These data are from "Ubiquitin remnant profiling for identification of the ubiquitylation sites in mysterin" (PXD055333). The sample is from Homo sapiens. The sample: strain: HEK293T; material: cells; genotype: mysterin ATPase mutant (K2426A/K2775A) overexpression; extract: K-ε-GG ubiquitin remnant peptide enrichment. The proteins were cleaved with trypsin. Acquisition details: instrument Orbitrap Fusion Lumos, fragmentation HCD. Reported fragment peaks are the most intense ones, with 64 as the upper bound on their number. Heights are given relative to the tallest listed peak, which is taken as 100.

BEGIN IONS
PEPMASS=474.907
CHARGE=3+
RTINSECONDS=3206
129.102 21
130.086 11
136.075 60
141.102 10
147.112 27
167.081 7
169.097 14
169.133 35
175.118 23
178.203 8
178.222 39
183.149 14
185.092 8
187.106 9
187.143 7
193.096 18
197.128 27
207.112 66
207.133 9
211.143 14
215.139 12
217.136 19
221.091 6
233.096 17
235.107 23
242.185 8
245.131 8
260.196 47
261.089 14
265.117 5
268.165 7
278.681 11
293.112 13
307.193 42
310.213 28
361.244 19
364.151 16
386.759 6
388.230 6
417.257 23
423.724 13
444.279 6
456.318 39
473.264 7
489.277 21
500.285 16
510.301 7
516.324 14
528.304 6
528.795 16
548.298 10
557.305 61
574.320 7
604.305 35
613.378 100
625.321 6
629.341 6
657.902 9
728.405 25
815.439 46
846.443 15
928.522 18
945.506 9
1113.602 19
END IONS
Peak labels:
- 175.118: y1 +R
- 417.257: y2 +K(+114.04)
- 516.324: y3 +V
- 613.378: y4 +P
- 307.193: y4++
- 728.405: y5 +D
- 815.439: y6 +S
- 928.522: y7 +L
- 235.107: b2 +AY
- 364.151: b3 +E
- 207.112: a2
- 136.075: imm Y
Rank 1: AYEMLSDPVK(+114.04)R
P(correct): 99%
Modified residues: a diglycine remnant of ubiquitin on K10 | Elemental formula: C61H99N17O20S | Calculated monoisotopic mass: 1421.6973 Da | Share of listed intensity explained: 36% | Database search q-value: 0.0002